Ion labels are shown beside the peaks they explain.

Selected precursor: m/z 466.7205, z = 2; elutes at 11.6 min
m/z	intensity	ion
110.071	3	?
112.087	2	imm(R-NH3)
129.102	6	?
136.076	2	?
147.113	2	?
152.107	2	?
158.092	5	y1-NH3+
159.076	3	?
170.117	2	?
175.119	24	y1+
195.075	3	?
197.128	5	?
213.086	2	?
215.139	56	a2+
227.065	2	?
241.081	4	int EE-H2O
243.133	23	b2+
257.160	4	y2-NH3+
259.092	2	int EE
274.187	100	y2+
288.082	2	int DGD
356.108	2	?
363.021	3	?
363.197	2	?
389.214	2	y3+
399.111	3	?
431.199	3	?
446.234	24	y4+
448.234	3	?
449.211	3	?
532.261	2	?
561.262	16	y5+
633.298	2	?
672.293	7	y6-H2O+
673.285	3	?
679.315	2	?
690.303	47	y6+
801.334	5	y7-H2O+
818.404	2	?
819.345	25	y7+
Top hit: LEEDGDVR
Conf.: 0.99
Close rivals: -
Mass error: +1.9 ppm; Share of listed intensity explained: 85%; Backbone bonds with an ion: 7 of 7; Order not shown by the fragments: none

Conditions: Proteins were digested with trypsin. Fragmentation: HCD; instrument: Q Exactive.